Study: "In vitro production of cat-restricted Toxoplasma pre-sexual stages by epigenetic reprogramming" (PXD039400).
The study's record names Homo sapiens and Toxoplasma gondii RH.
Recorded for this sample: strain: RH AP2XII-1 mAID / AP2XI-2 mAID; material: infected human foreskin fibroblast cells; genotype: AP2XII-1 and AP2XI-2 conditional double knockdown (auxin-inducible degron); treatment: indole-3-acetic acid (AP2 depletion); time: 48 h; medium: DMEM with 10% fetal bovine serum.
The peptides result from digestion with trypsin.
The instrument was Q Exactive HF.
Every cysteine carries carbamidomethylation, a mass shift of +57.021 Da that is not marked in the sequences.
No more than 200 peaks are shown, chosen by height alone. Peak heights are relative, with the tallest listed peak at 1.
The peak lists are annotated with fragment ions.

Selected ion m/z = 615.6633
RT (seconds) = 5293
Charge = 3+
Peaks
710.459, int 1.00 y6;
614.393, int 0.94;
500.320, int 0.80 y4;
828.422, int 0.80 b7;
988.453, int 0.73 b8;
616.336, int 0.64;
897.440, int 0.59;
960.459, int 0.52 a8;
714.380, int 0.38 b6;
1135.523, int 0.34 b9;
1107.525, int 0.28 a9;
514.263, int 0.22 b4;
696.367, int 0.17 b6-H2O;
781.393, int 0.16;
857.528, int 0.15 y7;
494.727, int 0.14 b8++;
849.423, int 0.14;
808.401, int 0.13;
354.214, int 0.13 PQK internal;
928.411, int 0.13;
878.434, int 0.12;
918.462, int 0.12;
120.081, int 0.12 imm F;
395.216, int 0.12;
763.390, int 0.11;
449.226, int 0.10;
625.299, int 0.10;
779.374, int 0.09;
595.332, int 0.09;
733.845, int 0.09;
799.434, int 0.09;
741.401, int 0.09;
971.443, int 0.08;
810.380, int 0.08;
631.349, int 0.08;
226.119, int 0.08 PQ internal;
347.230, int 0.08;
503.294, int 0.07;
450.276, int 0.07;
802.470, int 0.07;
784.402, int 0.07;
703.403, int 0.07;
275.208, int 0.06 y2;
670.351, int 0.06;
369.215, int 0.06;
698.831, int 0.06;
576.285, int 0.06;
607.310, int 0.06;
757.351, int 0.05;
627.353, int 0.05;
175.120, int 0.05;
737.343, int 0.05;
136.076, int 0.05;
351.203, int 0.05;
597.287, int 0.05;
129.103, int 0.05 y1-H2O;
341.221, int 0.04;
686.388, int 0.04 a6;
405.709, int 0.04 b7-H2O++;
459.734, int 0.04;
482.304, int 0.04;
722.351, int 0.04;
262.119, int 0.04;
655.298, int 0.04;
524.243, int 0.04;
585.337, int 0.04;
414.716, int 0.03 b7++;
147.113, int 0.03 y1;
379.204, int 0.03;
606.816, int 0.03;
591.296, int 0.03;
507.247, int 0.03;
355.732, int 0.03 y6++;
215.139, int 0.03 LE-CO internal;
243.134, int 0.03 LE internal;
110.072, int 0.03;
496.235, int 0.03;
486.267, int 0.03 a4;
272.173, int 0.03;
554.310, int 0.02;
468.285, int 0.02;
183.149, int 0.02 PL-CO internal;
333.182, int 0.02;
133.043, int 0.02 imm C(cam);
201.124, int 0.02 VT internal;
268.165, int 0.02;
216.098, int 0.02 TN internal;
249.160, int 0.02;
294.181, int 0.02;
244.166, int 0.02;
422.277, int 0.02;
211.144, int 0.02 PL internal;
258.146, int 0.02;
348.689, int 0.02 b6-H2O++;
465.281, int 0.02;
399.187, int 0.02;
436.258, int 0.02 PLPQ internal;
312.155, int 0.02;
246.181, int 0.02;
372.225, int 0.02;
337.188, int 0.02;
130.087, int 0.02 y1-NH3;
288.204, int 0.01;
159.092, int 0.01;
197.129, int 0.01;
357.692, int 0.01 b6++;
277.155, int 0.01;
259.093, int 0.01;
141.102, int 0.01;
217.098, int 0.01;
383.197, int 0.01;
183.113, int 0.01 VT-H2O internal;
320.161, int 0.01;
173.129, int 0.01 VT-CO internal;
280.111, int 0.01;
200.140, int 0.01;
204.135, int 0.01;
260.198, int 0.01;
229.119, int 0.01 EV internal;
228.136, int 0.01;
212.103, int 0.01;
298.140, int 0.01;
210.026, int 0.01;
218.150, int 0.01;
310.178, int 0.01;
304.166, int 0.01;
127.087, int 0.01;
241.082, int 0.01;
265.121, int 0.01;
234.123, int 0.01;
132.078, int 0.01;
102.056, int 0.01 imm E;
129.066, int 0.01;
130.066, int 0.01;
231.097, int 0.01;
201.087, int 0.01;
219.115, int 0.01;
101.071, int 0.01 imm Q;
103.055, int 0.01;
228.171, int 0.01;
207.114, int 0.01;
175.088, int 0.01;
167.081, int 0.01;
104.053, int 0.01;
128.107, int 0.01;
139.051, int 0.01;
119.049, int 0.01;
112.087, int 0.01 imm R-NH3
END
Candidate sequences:
1. DRLEVTNCFPLPQKK - 0.99
Mods: only the fixed ones | Chemical formula: C81H133N23O24S | Monoisotopic mass: 1843.9615 Da | Intensity explained: 51% | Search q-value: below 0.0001 | Stretches of unproven order: D1-E4, V5-T6, P10-L11, P12-Q13